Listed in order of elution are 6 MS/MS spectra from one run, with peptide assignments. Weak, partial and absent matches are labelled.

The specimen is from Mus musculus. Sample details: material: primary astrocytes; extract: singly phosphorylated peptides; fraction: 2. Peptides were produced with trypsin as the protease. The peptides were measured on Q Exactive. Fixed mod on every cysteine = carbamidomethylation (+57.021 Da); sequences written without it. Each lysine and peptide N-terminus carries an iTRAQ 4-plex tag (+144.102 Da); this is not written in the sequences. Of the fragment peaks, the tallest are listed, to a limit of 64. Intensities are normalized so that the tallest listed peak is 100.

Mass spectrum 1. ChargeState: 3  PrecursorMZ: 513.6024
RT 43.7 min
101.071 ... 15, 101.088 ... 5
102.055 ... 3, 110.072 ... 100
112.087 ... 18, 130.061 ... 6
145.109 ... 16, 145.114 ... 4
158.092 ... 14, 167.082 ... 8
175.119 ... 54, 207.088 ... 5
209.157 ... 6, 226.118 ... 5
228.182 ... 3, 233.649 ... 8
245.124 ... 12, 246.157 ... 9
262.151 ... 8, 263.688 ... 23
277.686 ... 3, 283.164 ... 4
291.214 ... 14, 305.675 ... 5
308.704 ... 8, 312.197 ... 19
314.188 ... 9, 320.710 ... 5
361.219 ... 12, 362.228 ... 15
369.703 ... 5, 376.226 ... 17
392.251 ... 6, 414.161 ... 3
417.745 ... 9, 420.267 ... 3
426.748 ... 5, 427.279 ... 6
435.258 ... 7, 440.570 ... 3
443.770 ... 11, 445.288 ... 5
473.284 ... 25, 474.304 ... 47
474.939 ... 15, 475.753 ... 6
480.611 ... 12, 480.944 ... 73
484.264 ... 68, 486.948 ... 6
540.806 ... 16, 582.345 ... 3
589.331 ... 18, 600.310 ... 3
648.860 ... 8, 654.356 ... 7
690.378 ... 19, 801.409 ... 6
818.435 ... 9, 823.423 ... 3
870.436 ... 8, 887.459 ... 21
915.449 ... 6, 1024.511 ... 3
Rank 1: KHS[Phospho]QTDLVSR
Certainty: 99%
Protein match: Tumor protein p53-inducible protein 11 (Trp53i11, Q4QQM4)
Fragment annotation: 110.072 [immonium H], 480.944 [parent-H3PO4+++], 484.264 [b6-H3PO4++], 175.119 [y1+], 474.304 [y4+], 887.459 [y8-H3PO4+], 690.378 [y6+], 312.197 [b3-H3PO4++], 112.087 [immonium R-NH3], 589.331 [y5+], 376.226 [b4-H3PO4++], 540.806 [b7-H3PO4++], 145.109 [whole tag], 101.071 [immonium Q], 158.092 [y1-NH3+], 361.219 [y3+], 245.124 [y2-NH3+], 818.435 [y7+], 262.151 [y2+], 801.409 [y7-NH3+], 209.157 [b1++], 426.748 [b5-H3PO4++], 1024.511 [y9-H3PO4+], 277.686 [b2++]

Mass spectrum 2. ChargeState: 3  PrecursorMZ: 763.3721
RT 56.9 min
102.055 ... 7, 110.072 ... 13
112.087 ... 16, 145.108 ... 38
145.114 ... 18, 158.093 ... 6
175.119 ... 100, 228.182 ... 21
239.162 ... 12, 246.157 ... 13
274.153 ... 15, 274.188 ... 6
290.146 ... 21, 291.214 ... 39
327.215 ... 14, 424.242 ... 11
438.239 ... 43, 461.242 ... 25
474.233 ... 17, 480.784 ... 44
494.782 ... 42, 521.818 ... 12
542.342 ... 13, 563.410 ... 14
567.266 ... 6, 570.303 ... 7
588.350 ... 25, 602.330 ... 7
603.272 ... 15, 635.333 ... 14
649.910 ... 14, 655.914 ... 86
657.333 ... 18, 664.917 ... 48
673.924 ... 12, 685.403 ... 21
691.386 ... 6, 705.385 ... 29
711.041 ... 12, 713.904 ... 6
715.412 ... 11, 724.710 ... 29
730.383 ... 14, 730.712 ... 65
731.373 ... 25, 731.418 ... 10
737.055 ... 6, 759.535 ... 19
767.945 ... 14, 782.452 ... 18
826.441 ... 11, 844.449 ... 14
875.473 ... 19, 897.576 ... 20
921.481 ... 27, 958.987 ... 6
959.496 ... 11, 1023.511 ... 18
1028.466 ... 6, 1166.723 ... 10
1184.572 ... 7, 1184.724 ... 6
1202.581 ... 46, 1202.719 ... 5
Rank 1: EAEEKLPS[Phospho]DTEKEDR
Certainty: 99%
Protein match: Reticulon-4 (Rtn4, Q99P72)
Fragment annotation: 175.119 [y1+], 730.712 [parent-H3PO4+++], 1202.581 [y9-H3PO4+], 438.239 [b5++], 494.782 [b6++], 145.108 [whole tag], 921.481 [y6+], 461.242 [y6++], 290.146 [y2+], 875.473 [b5+], 474.233 [b3+], 112.087 [immonium R-NH3], 274.153 [b1+], 603.272 [b4+], 635.333 [b9-H3PO4++], 246.157 [a1+], 959.496 [y14-H3PO4++ isotope], 102.055 [immonium E], 602.330 [AEEK internal], 958.987 [y14-H3PO4++], 691.386 [y4+], 158.093 [y1-NH3+]

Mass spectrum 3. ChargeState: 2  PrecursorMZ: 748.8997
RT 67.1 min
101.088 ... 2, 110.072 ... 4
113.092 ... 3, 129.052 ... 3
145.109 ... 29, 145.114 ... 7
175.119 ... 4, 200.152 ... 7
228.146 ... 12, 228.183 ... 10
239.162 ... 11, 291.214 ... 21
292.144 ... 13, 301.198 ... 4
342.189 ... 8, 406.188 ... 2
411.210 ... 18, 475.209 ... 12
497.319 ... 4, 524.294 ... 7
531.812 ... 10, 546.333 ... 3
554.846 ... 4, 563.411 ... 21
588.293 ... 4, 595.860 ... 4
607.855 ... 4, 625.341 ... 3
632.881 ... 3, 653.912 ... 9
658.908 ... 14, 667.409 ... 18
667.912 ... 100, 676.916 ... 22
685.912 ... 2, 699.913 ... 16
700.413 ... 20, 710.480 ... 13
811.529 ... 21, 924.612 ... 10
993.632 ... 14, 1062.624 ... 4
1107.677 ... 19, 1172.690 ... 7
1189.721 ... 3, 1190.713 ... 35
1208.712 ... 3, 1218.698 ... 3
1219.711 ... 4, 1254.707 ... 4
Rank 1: M[Oxidation]NS[Phospho]LTFKK
Certainty: 99%
Protein match: Dedicator of cytokinesis protein 7 (Dock7, Q8R1A4)
Fragment annotation: 145.109 [whole tag], 811.529 [y4+], 563.411 [y2+], 291.214 [y1+], 700.413 [parent-H3PO4++ isotope], 1107.677 [y7-H3PO4+], 699.913 [parent-H3PO4++], 993.632 [y6-H3PO4+], 710.480 [y3+], 292.144 [b1+], 475.209 [b3-H3PO4+], 924.612 [y5+], 342.189 [b2-CH4SO+], 588.293 [b4-H3PO4+], 497.319 [y6-H3PO4++], 406.188 [b2+]

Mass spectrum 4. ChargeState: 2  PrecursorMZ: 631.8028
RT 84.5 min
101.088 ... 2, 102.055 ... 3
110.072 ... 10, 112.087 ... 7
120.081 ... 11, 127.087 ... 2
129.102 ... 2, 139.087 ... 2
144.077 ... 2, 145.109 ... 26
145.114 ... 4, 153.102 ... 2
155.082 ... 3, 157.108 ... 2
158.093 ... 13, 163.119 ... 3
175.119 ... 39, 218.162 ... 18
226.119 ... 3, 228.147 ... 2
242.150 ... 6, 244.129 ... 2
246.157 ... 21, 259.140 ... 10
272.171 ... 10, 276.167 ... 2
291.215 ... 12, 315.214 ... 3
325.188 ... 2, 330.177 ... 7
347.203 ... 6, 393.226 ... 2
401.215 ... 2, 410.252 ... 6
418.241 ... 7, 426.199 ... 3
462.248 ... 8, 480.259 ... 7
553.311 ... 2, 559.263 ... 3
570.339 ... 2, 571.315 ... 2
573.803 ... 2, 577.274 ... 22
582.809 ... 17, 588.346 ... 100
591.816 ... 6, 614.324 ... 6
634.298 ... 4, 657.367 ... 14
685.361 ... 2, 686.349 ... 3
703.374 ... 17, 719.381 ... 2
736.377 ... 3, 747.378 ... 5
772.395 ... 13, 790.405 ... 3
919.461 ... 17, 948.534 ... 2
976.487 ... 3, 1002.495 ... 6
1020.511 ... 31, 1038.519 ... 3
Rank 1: TFS[Phospho]DGLAATR
Certainty: 90%
Protein match: Pleckstrin homology-like domain family B member 1 (Phldb1, Q6PDH0)
Fragment annotation: 588.346 [y6+], 175.119 [y1+], 145.109 [whole tag], 577.274 [b4-H3PO4+], 246.157 [b1+], 218.162 [a1+], 919.461 [y9-H3PO4+], 703.374 [y7+], 582.809 [parent-H3PO4++], 772.395 [y8-H3PO4+], 158.093 [y1-NH3+], 120.081 [immonium F], 259.140 [y2-NH3+], 462.248 [b3-H3PO4+], 330.177 [y3-NH3+], 112.087 [immonium R-NH3], 418.241 [y4+], 242.150 [GLA internal], 347.203 [y3+], 747.378 [b6-H3PO4+], 634.298 [b5-H3PO4+], 226.119 [AAT-H2O internal], 686.349 [y7-NH3+], 571.315 [y6-NH3+], 393.226 [b2+], 570.339 [y6-H2O+], 276.167 [y2+], 401.215 [y4-NH3+], 244.129 [AAT internal], 685.361 [y7-H2O+], 157.108 [y1-H2O+]

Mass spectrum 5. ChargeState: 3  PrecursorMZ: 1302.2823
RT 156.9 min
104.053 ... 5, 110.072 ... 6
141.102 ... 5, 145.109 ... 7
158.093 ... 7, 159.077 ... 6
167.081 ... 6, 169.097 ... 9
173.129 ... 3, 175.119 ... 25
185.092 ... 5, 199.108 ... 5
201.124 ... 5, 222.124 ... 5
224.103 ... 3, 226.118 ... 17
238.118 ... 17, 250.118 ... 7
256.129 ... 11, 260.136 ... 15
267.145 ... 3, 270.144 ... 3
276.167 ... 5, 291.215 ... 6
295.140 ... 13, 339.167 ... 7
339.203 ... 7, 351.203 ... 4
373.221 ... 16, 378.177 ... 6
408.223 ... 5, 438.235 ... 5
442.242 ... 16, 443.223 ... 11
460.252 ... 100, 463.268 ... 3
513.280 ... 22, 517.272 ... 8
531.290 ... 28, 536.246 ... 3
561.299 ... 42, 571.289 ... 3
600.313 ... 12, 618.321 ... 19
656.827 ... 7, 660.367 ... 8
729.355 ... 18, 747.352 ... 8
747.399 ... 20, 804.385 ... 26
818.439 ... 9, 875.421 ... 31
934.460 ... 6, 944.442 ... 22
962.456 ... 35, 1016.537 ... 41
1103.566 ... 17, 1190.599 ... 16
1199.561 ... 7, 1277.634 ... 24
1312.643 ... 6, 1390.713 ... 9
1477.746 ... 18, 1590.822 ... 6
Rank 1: DISASEGASPAS[Phospho]LMAMGTTSPQLSLSSSPTASVTPSTR
Certainty: 70%
Competing matches: DISASEGAS[Phospho]PASLMAMGTTSPQLSLSSSPTASVTPSTR, probability 10%; DISASEGASPASLMAMGTTS[Phospho]PQLSLSSSPTASVTPSTR, probability 10%
The site of the modification is ambiguous.
Protein match: Cytospin-A (Specc1l, Q2KN98)
Fragment annotation for the leading candidate: 460.252 [b3+], 561.299 [y5+], 1016.537 [y10+], 962.456 [b9+], 875.421 [b8+], 531.290 [b4+], 804.385 [b7+], 175.119 [y1+], 1277.634 [y13+], 944.442 [b9-H2O+], 513.280 [b4-H2O+], 747.399 [y7+], 618.321 [b5+], 729.355 [b6-H2O+], 1477.746 [y15+], 226.118 [PQ internal], 1103.566 [y11+], 238.118 [ASP-H2O internal], 442.242 [b3-H2O+], 373.221 [b2+], 1190.599 [y12+], 260.136 [b1+], 600.313 [b5-H2O+], 256.129 [ASP internal], 443.223 [y4-NH3+], 818.439 [y8+], 1390.713 [y14+], 169.097 [PA internal], 660.367 [y6+], 158.093 [y1-NH3+], 145.109 [whole tag], 1199.561 [b12-H3PO4+], 339.203 [PQL internal], 1590.822 [y16+], 167.081 [SP-H2O internal], 934.460 [a9+], 1312.643 [b13-H3PO4+], 159.077 [SA internal], 185.092 [SP internal], 201.124 [IS internal], 199.108 [PT internal], 104.053 [immonium M], 276.167 [y2+], 141.102 [PA-CO internal], 270.144 [PTA internal], 173.129 [IS-CO internal]

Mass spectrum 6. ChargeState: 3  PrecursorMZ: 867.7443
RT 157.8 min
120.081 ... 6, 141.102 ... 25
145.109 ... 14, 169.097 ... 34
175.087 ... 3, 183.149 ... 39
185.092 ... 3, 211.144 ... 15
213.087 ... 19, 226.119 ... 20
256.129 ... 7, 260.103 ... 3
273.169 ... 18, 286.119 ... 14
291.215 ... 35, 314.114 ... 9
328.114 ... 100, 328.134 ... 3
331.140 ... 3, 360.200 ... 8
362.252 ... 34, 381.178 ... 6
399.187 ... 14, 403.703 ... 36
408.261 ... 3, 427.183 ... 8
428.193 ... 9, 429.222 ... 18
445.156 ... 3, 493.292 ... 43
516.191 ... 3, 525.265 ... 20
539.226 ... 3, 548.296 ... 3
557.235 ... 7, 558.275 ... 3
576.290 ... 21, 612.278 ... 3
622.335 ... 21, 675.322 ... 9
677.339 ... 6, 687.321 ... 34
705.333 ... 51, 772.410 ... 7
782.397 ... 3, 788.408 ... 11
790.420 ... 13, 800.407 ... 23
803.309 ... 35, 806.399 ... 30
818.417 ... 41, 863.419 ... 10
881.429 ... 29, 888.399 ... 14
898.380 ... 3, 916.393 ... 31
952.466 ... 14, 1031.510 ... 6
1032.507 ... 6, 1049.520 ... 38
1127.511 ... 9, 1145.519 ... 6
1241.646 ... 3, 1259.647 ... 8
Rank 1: QSS[Phospho]FEIPDDVPLPAGW[Oxidation]EMAK
Certainty: 98%
Protein match: Transcriptional coactivator YAP1 (Yap1, P46938)
Fragment annotation: 328.114 [PDD internal], 705.333 [b5-H3PO4+], 493.292 [y3+], 818.417 [b6-H3PO4+], 183.149 [IP-CO internal], 1049.520 [y8+], 403.703 [y5-H2O++], 291.215 [y1+], 803.309 [b5+], 169.097 [PA internal], 362.252 [y2+], 916.393 [b6+], 806.399 [y5-H2O+], 881.429 [y6+], 141.102 [PA-CO internal], 622.335 [y4+], 576.290 [b4-H3PO4+], 525.265 [y8++], 226.119 [PAG internal], 213.087 [PD internal], 273.169 [b1+], 429.222 [b3-H3PO4+], 211.144 [IP internal], 888.399 [a6+], 145.109 [whole tag], 952.466 [y7+], 863.419 [y6-H2O+], 428.193 [PAGW[Oxidation] internal], 1259.647 [y10+], 427.183 [PDDV internal], 360.200 [b2+], 557.235 [PAGW[Oxidation]E internal], 1032.507 [y8-H2O+ isotope], 1031.510 [y8-H2O+], 1145.519 [b9-H3PO4+], 120.081 [immonium F], 260.103 [GW[Oxidation] internal], 185.092 [PD-CO internal], 331.140 [AGW[Oxidation] internal], 898.380 [b6-H2O+], 1241.646 [y10-H2O+]